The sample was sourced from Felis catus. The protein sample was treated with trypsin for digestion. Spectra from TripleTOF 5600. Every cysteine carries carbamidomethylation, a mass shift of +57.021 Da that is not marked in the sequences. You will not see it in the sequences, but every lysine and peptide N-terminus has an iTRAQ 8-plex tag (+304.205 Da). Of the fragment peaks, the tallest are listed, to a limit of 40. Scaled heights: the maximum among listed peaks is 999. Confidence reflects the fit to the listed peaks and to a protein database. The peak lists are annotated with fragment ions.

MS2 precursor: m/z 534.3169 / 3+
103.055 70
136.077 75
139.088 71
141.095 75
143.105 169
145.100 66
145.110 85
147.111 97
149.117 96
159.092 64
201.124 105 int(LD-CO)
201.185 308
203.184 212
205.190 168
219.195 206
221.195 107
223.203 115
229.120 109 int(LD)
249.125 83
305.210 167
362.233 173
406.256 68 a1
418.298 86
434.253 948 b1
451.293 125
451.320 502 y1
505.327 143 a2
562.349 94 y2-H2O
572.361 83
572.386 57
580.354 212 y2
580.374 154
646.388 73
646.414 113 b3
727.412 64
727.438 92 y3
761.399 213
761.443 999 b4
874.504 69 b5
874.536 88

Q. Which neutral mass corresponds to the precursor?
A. Neutral mass = 3 × (m/z − 1.00728) = 1599.929 Da.

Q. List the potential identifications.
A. EVLDLFEK (0.99)

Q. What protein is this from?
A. Diaphanous related formin 2 (DIAPH2, A0ABI7W1M4), residues 94 to 101.

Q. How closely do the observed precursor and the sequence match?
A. The mass error is -2.8 ppm, as the calculated m/z is 534.3184.